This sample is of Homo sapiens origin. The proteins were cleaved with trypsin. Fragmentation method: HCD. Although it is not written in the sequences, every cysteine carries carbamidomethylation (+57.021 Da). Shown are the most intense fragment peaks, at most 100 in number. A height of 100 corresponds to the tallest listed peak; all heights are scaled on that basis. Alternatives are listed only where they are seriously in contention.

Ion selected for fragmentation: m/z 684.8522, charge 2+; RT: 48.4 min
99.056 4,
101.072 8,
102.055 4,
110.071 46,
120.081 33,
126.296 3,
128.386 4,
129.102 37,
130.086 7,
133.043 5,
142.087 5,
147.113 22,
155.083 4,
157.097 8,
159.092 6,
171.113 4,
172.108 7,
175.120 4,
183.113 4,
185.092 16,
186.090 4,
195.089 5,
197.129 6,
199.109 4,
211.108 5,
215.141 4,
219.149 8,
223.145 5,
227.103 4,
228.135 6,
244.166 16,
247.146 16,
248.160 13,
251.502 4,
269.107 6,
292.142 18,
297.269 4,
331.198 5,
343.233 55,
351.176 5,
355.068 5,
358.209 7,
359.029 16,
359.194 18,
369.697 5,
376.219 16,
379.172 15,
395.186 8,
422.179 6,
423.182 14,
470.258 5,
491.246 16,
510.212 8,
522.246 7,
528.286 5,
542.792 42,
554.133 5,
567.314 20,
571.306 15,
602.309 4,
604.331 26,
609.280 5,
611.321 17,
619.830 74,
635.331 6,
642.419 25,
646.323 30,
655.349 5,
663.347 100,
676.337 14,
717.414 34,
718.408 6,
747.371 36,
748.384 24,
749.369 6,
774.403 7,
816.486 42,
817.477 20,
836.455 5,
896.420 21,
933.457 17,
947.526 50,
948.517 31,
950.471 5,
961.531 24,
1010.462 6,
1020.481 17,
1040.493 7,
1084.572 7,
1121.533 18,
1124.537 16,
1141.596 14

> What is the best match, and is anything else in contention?
1) (carb)-SPGHMVILDQTK (prob. 99%)

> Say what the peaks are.
101.072 [imm. Q]; 110.071 [imm. H]; 129.102 [y1-H2O]; 130.086 [y1-NH3]; 147.113 [y1]; 248.160 [y2]; 292.142 [internal PGH]; 358.209 [y3-H2O]; 359.194 [y3-NH3]; 376.219 [y3]; 422.179 [b4]; 423.182 [internal PGHM]; 470.258 [internal ILDQ]; 491.246 [y4]; 522.246 [internal PGHMV]; 542.792 [y9^2]; 571.306 [y10^2]; 604.331 [y5]; 611.321 [y11-NH3^2]; 619.830 [y11^2]; 635.331 [internal PGHMVI]; 676.337 [p-NH3^2]; 717.414 [y6]; 747.371 [b7-H2O]; 816.486 [y7]; 947.526 [y8]; 1084.572 [y9]; 1121.533 [b10]; 1141.596 [y10]

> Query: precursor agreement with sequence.
theoretical_mz=684.8506; error=+2.3 ppm.

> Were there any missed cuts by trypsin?
Missed sites: 0.

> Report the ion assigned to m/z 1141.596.
The signal at m/z 1141.596 is annotated y10: the last 10 residues (GHMVILDQTK), charge 1+.

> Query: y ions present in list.
y1, y2, y3, y4, y5, y6, y7, y8, y9, y10 and y11.